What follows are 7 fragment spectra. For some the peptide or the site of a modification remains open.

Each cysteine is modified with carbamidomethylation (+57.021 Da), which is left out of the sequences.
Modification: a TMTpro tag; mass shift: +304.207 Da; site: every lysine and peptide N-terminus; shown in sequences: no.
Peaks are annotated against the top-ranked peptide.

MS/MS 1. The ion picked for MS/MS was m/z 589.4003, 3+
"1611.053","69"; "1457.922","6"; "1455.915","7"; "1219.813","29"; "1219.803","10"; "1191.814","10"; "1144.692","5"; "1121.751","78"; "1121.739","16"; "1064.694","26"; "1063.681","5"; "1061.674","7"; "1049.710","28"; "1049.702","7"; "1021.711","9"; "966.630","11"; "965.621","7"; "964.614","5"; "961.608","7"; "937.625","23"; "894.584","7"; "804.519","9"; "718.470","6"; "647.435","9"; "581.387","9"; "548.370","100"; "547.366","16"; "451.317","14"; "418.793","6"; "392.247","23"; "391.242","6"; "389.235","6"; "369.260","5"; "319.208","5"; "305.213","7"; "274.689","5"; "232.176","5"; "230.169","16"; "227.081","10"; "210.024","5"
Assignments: [(451.317, "y_1 +K"), (548.370, "y_2 +P"), (274.689, "y_2^2+"), (647.435, "y_3 +V"), (369.260, "b_1^2+ +K"), (418.793, "b_2^2+ +V"), (305.213, "whole tag")]
Peptide call: KVPSVVPK 0.45
Observed mass: 1765.179 Da

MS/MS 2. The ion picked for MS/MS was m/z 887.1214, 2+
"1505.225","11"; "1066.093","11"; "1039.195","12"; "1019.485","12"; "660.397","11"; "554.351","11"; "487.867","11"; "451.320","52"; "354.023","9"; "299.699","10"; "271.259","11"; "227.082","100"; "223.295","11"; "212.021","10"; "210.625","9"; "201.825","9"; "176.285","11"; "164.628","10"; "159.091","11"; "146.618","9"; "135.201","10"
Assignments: none made
Peptide call: unidentified
Observed mass: 1772.228 Da

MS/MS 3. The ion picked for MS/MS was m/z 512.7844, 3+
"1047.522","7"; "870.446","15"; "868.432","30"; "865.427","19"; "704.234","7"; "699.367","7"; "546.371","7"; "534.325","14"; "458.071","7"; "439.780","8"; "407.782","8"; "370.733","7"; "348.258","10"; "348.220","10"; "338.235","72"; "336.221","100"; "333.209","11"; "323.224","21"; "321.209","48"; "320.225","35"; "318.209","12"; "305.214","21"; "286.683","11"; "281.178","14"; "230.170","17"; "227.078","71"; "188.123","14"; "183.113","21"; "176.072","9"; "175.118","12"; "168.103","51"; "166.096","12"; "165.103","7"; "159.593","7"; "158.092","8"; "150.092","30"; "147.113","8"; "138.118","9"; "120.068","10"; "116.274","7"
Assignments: none made
Peptide call: unassigned
Observed mass: 1535.331 Da

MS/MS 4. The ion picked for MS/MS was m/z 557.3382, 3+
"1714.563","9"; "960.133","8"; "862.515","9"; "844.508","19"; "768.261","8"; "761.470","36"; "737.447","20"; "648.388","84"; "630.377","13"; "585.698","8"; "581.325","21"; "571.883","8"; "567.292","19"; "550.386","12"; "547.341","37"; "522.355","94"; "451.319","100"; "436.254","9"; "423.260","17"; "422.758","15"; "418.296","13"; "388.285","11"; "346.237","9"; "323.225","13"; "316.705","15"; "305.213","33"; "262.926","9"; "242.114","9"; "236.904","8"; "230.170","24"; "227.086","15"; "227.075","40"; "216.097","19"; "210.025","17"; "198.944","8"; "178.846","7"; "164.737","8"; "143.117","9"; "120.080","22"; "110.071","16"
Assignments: [(451.319, "y_1 +K"), (522.355, "y_2 +A"), (737.447, "y_4 +SQ"), (418.296, "b_1 +L"), (547.341, "b_2 +E"), (648.388, "b_3 +T"), (761.470, "b_4 +L"), (862.515, "b_5 +T"), (630.377, "b_3-18"), (844.508, "b_5-18"), (216.097, "SQ internal"), (305.213, "whole tag")]
Peptide call: LETLTASQAK 0.98
Calculated monoisotopic mass: 1668.9907 Da; Observed mass: 1668.993 Da; Order taken from the database: S7-Q8

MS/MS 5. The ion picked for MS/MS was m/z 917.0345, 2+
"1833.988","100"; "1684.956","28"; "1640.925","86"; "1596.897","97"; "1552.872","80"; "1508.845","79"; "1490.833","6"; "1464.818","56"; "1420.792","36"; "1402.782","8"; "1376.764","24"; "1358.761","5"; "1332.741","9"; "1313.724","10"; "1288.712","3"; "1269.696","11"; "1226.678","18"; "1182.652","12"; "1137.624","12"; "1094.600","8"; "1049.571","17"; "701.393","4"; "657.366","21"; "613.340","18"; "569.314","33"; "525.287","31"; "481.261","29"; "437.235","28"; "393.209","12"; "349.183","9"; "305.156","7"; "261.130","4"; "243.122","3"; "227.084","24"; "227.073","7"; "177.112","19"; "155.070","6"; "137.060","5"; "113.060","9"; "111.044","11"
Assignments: none made
Peptide call: no reliable match
Observed mass: 1832.054 Da

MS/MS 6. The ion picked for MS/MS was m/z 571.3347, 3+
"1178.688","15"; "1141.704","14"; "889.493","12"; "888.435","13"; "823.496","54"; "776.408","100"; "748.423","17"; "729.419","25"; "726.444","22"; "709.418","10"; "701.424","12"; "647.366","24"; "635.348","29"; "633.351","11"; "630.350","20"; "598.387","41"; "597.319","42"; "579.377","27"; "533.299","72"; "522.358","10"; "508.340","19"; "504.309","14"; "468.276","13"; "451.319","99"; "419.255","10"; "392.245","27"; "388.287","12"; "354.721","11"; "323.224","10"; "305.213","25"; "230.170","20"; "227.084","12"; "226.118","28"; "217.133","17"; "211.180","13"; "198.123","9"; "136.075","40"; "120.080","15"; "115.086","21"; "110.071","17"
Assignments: [(451.319, "y_1 +K"), (598.387, "y_2 +F"), (726.444, "y_3 +Q"), (823.496, "y_4 +P"), (392.245, "b_1 +S"), (647.366, "b_4 +PTG"), (776.408, "b_5 +E"), (889.493, "b_6 +I"), (709.418, "y_3-17"), (198.123, "PQ-28 internal"), (226.118, "PQ internal"), (120.080, "immonium F"), (305.213, "whole tag")]
Peptide call: SPTGEIPQFK 0.98
Calculated monoisotopic mass: 1710.9802 Da; Protein: Disco-interacting protein 2 homolog C (Dip2c, D3ZZB0); Location: 508-517; Observed mass: 1710.982 Da; Order taken from the database: P2-G4

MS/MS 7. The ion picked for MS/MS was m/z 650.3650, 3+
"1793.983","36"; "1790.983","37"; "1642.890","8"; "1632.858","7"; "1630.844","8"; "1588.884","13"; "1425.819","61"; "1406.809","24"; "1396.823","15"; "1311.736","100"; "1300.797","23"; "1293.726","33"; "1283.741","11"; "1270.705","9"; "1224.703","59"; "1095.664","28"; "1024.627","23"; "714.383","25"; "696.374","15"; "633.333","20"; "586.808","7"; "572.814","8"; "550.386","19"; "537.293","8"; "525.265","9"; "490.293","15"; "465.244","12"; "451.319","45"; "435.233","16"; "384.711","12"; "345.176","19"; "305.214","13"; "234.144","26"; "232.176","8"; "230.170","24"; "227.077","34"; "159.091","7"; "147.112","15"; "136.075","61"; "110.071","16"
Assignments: none made
Peptide call: no reliable match
Observed mass: 1948.073 Da

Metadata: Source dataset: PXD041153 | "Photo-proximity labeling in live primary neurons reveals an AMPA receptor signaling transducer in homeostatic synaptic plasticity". Origin (species): Rattus norvegicus. The protease here was trypsin. Acquired on Orbitrap Exploris 480. Charge deconvolution was applied to those fragments whose charge was readable.